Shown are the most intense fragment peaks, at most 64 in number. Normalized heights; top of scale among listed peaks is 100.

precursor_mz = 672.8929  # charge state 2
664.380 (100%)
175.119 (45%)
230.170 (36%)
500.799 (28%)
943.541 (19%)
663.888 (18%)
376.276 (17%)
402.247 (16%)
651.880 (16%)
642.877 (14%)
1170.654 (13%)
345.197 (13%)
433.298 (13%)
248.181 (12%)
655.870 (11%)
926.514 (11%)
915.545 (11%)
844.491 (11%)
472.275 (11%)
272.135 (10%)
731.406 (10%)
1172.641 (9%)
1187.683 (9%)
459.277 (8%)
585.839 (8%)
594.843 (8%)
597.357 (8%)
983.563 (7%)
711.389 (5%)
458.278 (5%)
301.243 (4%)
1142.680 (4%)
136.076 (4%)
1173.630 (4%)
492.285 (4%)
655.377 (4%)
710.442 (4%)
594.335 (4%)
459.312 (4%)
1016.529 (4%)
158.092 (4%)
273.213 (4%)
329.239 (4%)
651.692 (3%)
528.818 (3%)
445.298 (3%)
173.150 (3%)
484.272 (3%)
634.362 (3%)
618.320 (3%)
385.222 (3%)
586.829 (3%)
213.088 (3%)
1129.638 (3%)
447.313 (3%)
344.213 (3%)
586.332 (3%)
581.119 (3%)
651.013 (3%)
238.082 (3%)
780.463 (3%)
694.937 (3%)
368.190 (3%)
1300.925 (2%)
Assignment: [+229.1629]-DRIISEINR
Conf.: 0.99
Not ruled out: none
Modified residues: a TMT 6/10/11-plex tag on the N-terminus
Chemical formula: C54[13C]4H102N17[15N]O18
Bonds covered: 7 of 8
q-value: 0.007
Organism: Homo sapiens
Precursor neutral mass: 1343.771 Da
Identified fragments: [(158.092, "y1-NH3"), (175.119, "y1"), (230.170, "intact tag"), (272.135, "y2-NH3"), (345.197, "b1"), (385.222, "y3-NH3"), (402.247, "y3"), (472.275, "b6++"), (484.272, "b2-NH3"), (492.285, "y8-NH3++"), (500.799, "y8++"), (528.818, "b7++"), (585.839, "b8++"), (597.357, "b3-NH3"), (618.320, "y5"), (663.888, "prec-H2O++"), (664.380, "prec-NH3++"), (710.442, "b4-NH3"), (731.406, "y6"), (844.491, "y7"), (915.545, "a6"), (926.514, "b6-NH3"), (943.541, "b6"), (983.563, "y8-NH3")]

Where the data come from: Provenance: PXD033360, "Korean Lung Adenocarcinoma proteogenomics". This sample is of Homo sapiens origin. Digestion protease: trypsin. How were the spectra acquired? On Q Exactive, using HCD.